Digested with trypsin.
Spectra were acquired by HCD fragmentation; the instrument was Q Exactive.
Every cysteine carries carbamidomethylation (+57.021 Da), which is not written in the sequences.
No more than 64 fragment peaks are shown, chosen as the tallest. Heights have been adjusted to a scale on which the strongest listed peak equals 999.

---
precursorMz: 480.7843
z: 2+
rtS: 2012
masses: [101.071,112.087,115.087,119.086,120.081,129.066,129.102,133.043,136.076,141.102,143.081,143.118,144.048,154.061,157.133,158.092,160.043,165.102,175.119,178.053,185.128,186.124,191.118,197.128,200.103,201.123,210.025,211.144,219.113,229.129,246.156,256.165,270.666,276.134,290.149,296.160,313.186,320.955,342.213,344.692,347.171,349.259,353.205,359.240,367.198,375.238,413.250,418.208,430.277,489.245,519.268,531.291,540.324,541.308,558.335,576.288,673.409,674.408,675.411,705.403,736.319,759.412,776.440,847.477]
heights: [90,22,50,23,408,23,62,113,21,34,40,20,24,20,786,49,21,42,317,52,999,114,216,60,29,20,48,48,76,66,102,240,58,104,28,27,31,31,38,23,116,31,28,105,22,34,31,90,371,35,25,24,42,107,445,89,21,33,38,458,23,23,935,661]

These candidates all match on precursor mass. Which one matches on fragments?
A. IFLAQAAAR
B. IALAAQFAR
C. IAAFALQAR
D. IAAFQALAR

Which one? D, IAAFQALAR.

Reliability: 0.99
Peak identities:
ion	m/z
immonium Q	101.071
immonium R-NH3	112.087
int(AA-CO)	115.087
immonium F	120.081
int(AA)	143.081
a2	157.133
y1-NH3	158.092
y1	175.119
b2	185.128
int(AF-CO)	191.118
int(QA)	200.103
int(AF)	219.113
y2-NH3	229.129
y2	246.156
b3	256.165
int(FQ)	276.134
int(AAF)	290.149
int(QAL)	313.186
y3-NH3	342.213
y6-NH3++	344.692
int(AFQ)	347.171
y6++	353.205
y3	359.240
y4-NH3	413.250
int(AAFQ)	418.208
y4	430.277
b5	531.291
y5-NH3	541.308
y5	558.335
y6	705.403
y7-NH3	759.412
y7	776.440
y8	847.477